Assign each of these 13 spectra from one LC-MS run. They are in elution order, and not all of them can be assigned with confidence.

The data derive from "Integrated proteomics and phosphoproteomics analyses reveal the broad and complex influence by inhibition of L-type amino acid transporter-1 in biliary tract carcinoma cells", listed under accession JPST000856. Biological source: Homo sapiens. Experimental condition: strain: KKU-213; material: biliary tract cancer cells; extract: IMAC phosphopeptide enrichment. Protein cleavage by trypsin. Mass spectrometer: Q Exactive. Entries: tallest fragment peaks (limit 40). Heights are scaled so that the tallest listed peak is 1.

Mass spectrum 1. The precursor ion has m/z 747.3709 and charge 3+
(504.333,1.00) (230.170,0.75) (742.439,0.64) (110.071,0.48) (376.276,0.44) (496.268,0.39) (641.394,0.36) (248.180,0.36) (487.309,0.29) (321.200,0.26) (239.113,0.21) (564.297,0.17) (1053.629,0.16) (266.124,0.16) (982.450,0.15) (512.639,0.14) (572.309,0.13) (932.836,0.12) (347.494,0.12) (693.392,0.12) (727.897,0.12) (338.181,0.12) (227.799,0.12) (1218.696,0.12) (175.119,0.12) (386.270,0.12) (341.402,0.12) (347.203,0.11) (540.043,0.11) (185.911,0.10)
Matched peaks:
mz,ion
376.28,y1
504.33,y2
641.39,y3
321.20,y3 2+
742.44,y4
1053.63,y7
386.27,b1
487.31,y2-NH3
693.39,b4-H3PO4
347.20,b4-H3PO4 2+
239.11,int TH
266.12,int HQ
110.07,H immonium
230.17,intact tag
Suggested sequence: (tmt)-RTHS(ph)AGTS(ph)PTITHQK(tmt)
Assignment confidence: 45%
Alternatives: (tmt)-RT(ph)HSAGTS(ph)PTITHQK(tmt), 30%; (tmt)-RTHS(ph)AGT(ph)SPTITHQK(tmt), 10%; (tmt)-RT(ph)HSAGT(ph)SPTITHQK(tmt), 5%
Too few site-determining ions to place the modification firmly.

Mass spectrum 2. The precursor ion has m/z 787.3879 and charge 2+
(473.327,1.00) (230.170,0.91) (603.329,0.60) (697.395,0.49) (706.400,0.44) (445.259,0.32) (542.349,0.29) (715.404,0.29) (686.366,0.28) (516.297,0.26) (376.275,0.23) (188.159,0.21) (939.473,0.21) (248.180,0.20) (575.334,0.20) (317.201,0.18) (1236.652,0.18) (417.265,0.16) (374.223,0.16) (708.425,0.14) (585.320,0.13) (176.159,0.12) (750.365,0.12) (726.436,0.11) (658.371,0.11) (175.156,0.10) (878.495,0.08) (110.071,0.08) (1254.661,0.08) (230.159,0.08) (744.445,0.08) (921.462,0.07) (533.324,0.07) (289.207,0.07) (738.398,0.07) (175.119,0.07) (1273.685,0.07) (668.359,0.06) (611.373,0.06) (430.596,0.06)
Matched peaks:
mz,ion
376.28,y1
473.33,y2
317.20,b1
374.22,b2
445.26,b3
516.30,b4
603.33,b5
750.37,b6
542.35,y3-H3PO4
726.44,y5-H3PO4
585.32,b5-H2O
686.37,b6-CH4SO
289.21,a1
417.27,a3
575.33,a5
738.40,precursor-H3PO4 2+
230.17,intact tag
Suggested sequence: (tmt)-SGAASM(ox)PSS(ph)PK(tmt)
Assignment confidence: 95%

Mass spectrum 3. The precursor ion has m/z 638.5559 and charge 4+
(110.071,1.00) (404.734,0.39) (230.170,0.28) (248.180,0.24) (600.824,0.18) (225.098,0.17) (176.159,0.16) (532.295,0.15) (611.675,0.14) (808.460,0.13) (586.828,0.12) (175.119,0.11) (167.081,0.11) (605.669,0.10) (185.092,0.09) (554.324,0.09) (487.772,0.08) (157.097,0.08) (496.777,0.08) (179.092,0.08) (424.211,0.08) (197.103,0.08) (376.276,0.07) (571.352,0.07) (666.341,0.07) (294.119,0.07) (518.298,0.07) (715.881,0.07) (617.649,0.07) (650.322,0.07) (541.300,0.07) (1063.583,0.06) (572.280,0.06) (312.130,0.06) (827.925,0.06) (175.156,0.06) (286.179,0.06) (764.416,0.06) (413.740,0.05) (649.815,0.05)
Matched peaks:
mz,ion
571.35,b3
286.18,b3 2+
649.82,b10 2+
554.32,b3-NH3
808.46,b6-H3PO4
404.73,b6-H3PO4 2+
496.78,b8-H3PO4 2+
1063.58,b9-H3PO4
532.30,b9-H3PO4 2+
572.28,b9-H2O 2+
600.82,b10-H3PO4 2+
666.34,b11-H3PO4 2+
715.88,b12-H3PO4 2+
827.93,b14-H3PO4 2+
157.10,int PS-CO
167.08,int PS-H2O
185.09,int PS
197.10,int SH-CO
225.10,int SH
294.12,int SHS-H2O
312.13,int SHS
110.07,H immonium
230.17,intact tag
650.32,b10 2+ 13C
Suggested sequence: (tmt)-RGQPAS(ph)PSAHMVSHSHSPSVVS
Assignment confidence: 85%

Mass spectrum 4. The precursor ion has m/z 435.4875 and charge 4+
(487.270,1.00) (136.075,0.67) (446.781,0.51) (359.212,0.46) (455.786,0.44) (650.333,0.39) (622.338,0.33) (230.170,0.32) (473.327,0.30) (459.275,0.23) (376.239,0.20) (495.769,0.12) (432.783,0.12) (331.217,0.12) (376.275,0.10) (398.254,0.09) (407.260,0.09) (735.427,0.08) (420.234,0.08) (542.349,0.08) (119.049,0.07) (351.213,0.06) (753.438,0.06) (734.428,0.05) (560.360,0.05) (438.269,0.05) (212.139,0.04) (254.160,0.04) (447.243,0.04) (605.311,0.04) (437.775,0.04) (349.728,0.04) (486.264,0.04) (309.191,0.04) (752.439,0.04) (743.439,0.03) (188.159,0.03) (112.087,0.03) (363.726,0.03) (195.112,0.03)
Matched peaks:
mz,ion
376.28,y1
473.33,y2
447.24,y5 2+
495.77,y6 2+
359.21,b1
487.27,b2
650.33,b3
542.35,y3-H3PO4
349.73,y4-H3PO4 2+
398.25,y5-H3PO4 2+
446.78,y6-H3PO4 2+
331.22,a1
459.28,a2
622.34,a3
195.11,int PP
254.16,int PR
351.21,int PPR
112.09,R-NH3 immonium
136.08,Y immonium
230.17,intact tag
Suggested sequence: (tmt)-EQYVPPRS(ph)PK(tmt)
Assignment confidence: 99%

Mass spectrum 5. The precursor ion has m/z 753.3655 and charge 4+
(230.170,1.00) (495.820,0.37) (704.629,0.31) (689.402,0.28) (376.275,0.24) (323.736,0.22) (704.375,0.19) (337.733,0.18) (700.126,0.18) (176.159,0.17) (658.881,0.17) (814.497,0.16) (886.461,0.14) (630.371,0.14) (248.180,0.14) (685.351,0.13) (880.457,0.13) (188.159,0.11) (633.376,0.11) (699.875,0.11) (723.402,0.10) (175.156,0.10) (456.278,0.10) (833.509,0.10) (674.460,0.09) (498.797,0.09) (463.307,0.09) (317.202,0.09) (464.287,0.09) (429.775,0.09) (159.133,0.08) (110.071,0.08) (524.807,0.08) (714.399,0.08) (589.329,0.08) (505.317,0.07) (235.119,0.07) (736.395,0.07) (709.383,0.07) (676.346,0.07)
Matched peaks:
mz,ion
376.28,y1
505.32,y2
633.38,y3
495.82,y4 2+
630.37,y7 2+
658.88,y8 2+
723.40,y9 2+
317.20,b1
674.46,b2
337.73,b2 2+
429.78,b4 2+
714.40,y9-H2O 2+
464.29,b5-H3PO4 2+
230.17,intact tag
Suggested sequence: (tmt)-SK(tmt)PSS(ph)S(ph)EEDEGPGDK(tmt)QEK(tmt)
Assignment confidence: 80%
Alternatives: (tmt)-SK(tmt)PS(ph)SS(ph)EEDEGPGDK(tmt)QEK(tmt), 15%
Too few site-determining ions to place the modification firmly.

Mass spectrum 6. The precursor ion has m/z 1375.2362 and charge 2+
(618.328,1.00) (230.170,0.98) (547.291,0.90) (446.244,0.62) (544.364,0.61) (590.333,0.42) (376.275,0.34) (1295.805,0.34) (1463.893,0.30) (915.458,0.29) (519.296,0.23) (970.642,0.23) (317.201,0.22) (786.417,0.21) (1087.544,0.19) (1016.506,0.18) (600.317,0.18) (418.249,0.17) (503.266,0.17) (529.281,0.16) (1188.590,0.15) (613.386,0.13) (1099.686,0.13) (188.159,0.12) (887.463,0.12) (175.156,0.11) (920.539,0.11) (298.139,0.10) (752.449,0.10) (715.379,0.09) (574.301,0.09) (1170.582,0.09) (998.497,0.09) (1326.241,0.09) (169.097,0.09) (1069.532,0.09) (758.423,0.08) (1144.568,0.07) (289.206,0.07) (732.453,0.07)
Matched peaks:
mz,ion
376.28,y1
544.36,y3
317.20,b1
446.24,b2
547.29,b3
618.33,b4
715.38,b5
786.42,b6
915.46,b7
1016.51,b8
1087.54,b9
1188.59,b10
613.39,y4-H3PO4
970.64,y5-H3PO4
1099.69,y6-H3PO4
1295.81,y8-H3PO4
1463.89,y10-H3PO4
732.45,y10-H3PO4 2+
529.28,b3-H2O
600.32,b4-H2O
998.50,b8-H2O
1069.53,b9-H2O
1170.58,b10-H2O
289.21,a1
418.25,a2
519.30,a3
590.33,a4
758.42,a6
887.46,a7
1326.24,precursor-H3PO4 2+
169.10,int AP
298.14,int PAE
230.17,intact tag
Suggested sequence: (tmt)-SETAPAETATPAPVEK(tmt)S(ph)PAK(tmt)
Assignment confidence: 99%

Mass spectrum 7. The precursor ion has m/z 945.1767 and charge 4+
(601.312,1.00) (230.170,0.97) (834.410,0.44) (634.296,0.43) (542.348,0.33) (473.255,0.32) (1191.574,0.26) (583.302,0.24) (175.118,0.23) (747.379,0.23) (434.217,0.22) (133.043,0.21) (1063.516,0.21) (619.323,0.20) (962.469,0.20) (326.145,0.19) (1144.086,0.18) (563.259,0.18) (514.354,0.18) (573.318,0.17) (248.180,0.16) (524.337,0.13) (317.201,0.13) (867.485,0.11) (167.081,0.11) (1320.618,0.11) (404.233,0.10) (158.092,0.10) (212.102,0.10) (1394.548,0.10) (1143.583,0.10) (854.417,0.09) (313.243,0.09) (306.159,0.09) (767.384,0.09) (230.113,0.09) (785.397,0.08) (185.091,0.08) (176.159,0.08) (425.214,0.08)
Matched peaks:
mz,ion
175.12,y1
306.16,y2
434.22,y3
563.26,y4
634.30,y5
747.38,y6
834.41,y7
962.47,y8
1063.52,y9
1191.57,y11
1320.62,y12
1143.58,y20 2+
317.20,b1
404.23,b2
619.32,b4
158.09,y1-NH3
473.26,b3-H2O
601.31,b4-H2O
785.40,b6-H3PO4
1394.55,b11-H3PO4
167.08,int PS-H2O
185.09,int PS
212.10,int PGG
230.11,int TQ
326.15,int PGGN
425.21,int PGGNV
524.34,int PSK(tmt)-H2O
542.35,int PSK(tmt)
133.04,C(cam) immonium
230.17,intact tag
1144.09,y20 2+ 13C
Suggested sequence: (tmt)-SSSQPS(ph)SC(cam)C(cam)SDPSK(tmt)PGGNVEGATQSLAEQMR
Assignment confidence: 45%
Alternatives: (tmt)-SSSQPSS(ph)C(cam)C(cam)SDPSK(tmt)PGGNVEGATQSLAEQMR, 25%; (tmt)-SSSQPSSC(cam)C(cam)S(ph)DPSK(tmt)PGGNVEGATQSLAEQMR, 15%; (tmt)-SSS(ph)QPSSC(cam)C(cam)SDPSK(tmt)PGGNVEGATQSLAEQMR, 10%
Too few site-determining ions to place the modification firmly.

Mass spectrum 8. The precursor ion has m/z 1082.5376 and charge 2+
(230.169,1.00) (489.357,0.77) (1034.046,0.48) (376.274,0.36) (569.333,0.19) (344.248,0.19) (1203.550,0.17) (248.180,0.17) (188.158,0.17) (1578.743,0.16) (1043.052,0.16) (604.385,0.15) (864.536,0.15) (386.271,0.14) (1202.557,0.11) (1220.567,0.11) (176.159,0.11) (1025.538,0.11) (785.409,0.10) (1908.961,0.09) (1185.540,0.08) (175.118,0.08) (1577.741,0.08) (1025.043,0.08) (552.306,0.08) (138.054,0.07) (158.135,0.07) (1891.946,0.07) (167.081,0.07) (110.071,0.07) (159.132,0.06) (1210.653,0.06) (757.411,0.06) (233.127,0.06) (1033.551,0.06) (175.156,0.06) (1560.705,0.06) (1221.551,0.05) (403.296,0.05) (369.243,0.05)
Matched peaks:
mz,ion
376.27,y1
489.36,y2
604.39,y3
864.54,y5
1210.65,y9
386.27,b1
569.33,b3-H3PO4
785.41,b5-H3PO4
1202.56,b10-H3PO4
1577.74,b13-H3PO4
1033.55,precursor-H3PO4 2+
230.17,intact tag
Suggested sequence: (tmt)-RNS(ph)SEASSGDFLDLK(tmt)
Assignment confidence: 95%

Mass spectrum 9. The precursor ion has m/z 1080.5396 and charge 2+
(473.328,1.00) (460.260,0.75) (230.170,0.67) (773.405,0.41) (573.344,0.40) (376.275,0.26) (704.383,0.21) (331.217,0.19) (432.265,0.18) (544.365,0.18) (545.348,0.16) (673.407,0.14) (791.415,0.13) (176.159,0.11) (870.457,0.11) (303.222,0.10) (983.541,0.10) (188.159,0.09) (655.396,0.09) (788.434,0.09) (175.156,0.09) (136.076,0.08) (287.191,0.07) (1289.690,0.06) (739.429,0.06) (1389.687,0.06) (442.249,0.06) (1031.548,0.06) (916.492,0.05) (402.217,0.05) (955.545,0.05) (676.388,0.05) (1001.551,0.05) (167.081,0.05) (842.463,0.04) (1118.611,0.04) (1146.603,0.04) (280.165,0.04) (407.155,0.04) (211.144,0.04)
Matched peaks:
mz,ion
376.28,y1
473.33,y2
544.37,y3
673.41,y4
788.43,y5
916.49,y6
1289.69,y9
331.22,b1
460.26,b2
573.34,b3
704.38,b4
655.40,y4-H2O
442.25,b2-H2O
773.41,b5-H3PO4
870.46,b6-H3PO4
983.54,b7-H3PO4
1146.60,b8-H3PO4
1389.69,b10-H3PO4
303.22,a1
432.27,a2
545.35,a3
676.39,a4
1031.55,precursor-H3PO4 2+
211.14,int PL
407.16,int YQD
136.08,Y immonium
230.17,intact tag
Suggested sequence: (tmt)-TEIMS(ph)PLYQDEAPK(tmt)
Assignment confidence: 99%

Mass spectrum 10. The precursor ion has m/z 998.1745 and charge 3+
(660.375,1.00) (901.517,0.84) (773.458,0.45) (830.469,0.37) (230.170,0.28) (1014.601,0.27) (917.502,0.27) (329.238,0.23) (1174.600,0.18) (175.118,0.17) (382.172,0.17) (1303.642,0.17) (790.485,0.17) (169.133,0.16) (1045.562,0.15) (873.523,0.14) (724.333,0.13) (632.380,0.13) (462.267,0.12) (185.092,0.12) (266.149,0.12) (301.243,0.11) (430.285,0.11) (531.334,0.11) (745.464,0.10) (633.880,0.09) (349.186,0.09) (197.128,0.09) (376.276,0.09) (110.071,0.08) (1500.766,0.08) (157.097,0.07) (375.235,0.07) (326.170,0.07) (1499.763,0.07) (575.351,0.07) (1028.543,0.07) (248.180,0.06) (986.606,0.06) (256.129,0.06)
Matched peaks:
mz,ion
175.12,y1
375.24,y3
462.27,y4
575.35,y5
830.47,y8
917.50,y9
1045.56,y10
1174.60,y11
1303.64,y12
1499.76,y14
329.24,b1
430.29,b2
531.33,b3
660.38,b4
773.46,b5
901.52,b6
1014.60,b7
1028.54,y10-NH3
301.24,a1
632.38,a4
745.46,a5
873.52,a6
986.61,a7
157.10,int PS-CO
169.13,int PV-CO
185.09,int PS
197.13,int PV
256.13,int SPA
326.17,int PVE
230.17,intact tag
1500.77,y14 13C
Suggested sequence: (tmt)-VTTEIQLPSQS(ph)PVEEQSPASLSSLR
Assignment confidence: 75%
Alternatives: (tmt)-VTTEIQLPS(ph)QSPVEEQSPASLSSLR, 25%
Too few site-determining ions to place the modification firmly.

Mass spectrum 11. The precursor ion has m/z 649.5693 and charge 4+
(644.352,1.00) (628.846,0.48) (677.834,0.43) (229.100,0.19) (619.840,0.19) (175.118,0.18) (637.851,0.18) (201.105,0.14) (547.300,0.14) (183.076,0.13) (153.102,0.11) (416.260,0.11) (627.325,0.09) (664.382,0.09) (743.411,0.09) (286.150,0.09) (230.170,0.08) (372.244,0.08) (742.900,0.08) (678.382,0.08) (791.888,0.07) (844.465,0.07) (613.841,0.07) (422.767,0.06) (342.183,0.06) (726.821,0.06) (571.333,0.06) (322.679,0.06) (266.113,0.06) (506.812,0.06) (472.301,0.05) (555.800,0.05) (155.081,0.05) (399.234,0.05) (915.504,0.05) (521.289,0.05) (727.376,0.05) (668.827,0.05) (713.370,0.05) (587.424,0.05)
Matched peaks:
mz,ion
175.12,y1
416.26,y3
547.30,y4
644.35,y5
322.68,y5 2+
844.47,y7
915.50,y8
587.42,b1
521.29,b5 2+
726.82,b8 2+
286.15,y2-NH3
399.23,y3-NH3
627.33,y5-NH3
372.24,b3-H3PO4 2+
422.77,b4-H3PO4 2+
472.30,b5-H3PO4 2+
555.80,b6-H3PO4 2+
677.83,b8-H3PO4 2+
791.89,b10-H3PO4 2+
201.11,int PM-CO
229.10,int PM
342.18,int PML
230.17,intact tag
Suggested sequence: (tmt)-K(tmt)SS(ph)TVS(ph)EDVEATVPMLQR
Assignment confidence: 50%
Alternatives: (tmt)-K(tmt)S(ph)STVS(ph)EDVEATVPMLQR, 45%
Too few site-determining ions to place the modification firmly.

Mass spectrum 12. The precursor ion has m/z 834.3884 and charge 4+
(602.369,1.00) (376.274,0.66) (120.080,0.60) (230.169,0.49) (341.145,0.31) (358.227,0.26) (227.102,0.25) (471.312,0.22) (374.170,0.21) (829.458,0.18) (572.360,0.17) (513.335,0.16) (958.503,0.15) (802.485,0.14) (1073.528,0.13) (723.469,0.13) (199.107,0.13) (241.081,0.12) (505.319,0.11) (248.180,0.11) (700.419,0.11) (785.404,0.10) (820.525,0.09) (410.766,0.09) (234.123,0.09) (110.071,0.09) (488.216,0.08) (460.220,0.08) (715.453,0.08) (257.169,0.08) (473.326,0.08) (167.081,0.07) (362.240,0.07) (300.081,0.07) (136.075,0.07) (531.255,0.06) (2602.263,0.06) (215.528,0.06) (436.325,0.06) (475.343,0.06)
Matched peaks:
mz,ion
376.27,y1
505.32,y2
602.37,y3
715.45,y4
802.49,y5
358.23,b1
471.31,b2
572.36,b3
700.42,b4
829.46,b5
958.50,b6
1073.53,b7
199.11,int PE-CO
227.10,int PE
341.15,int PEN
488.22,int PENF
120.08,F immonium
230.17,intact tag
Suggested sequence: (tmt)-QITQEEDDS(ph)DEEVAPENFFSLPEK(tmt)
Assignment confidence: 98%

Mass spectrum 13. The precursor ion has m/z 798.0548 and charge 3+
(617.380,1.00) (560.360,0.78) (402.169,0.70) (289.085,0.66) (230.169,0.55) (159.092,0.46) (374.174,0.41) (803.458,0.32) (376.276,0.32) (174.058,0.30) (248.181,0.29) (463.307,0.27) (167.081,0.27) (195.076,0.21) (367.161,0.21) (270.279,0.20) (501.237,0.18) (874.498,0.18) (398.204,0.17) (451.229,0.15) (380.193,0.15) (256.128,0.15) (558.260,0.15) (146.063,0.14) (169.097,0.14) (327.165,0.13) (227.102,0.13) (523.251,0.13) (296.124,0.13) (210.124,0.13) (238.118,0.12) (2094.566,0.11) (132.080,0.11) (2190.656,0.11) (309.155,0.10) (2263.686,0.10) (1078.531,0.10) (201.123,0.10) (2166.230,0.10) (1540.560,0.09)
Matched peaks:
mz,ion
376.28,y1
463.31,y2
560.36,y3
617.38,y4
803.46,y5
874.50,y6
174.06,b1
289.09,b2
402.17,b3
501.24,b4
558.26,b5
146.06,a1
374.17,a3
227.10,int PE
238.12,int PGT-H2O
256.13,int PGT
327.17,int PGTA
398.20,int PGTAA
159.09,W immonium
230.17,intact tag
Suggested sequence: (ac)-MDLVGVAS(ph)PEPGTAAAWGPSK(tmt)
Assignment confidence: 75%
Alternatives: (ac)-MDLVGVASPEPGT(ph)AAAWGPSK(tmt), 20%
Too few site-determining ions to place the modification firmly.